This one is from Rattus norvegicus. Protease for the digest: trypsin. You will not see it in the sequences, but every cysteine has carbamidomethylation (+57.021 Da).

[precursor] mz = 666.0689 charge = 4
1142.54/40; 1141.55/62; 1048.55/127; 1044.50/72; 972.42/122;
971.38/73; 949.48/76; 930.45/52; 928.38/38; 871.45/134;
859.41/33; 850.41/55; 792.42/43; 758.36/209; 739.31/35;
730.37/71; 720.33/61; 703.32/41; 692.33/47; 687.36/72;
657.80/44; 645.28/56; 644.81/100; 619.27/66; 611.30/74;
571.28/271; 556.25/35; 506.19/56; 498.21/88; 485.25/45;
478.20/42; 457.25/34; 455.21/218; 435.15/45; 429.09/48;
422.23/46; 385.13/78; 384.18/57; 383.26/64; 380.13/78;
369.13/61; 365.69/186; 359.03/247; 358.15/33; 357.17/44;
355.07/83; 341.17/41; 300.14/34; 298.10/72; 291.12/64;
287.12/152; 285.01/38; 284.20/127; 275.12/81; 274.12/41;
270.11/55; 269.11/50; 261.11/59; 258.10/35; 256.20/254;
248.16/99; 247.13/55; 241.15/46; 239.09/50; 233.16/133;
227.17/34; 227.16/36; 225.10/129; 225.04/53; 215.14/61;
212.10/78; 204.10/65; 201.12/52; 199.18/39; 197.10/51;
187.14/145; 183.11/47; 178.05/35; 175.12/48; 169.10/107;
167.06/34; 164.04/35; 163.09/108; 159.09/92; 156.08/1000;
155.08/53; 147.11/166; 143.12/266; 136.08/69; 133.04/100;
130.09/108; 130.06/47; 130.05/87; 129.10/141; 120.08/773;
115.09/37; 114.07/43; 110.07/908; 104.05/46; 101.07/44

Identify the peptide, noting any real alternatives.
FLSHCLLVTLACHHPGDFTPAMH - secure, 99%

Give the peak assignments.
156.08 -> y1, 287.12 -> y2, 358.15 -> y3, 455.21 -> y4, 556.25 -> y5, 703.32 -> y6, 972.42 -> y9, 739.31 -> y13++, 485.25 -> b4, 645.28 -> b5, 758.36 -> b6, 871.45 -> b7, 269.11 -> y2-H2O, 1044.50 -> b18-H2O++, 233.16 -> a2, 457.25 -> a4, 730.37 -> a6, 270.11 -> int. PGD, 300.14 -> int. PAM, 369.13 -> int. ACH, 385.13 -> int. SHC, 435.15 -> int. CHH, 498.21 -> int. LSHC, 506.19 -> int. ACHH, 104.05 -> imm(M), 110.07 -> imm(H), 120.08 -> imm(F), 133.04 -> imm(C(cam))

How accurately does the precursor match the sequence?
The m/z calculates to 666.0685, so the error is +0.5 ppm.

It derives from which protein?
Hemoglobin subunit alpha-1/2 (Hba1, P01946), residues 101 to 123 (not unique: other genes encoding it, 4).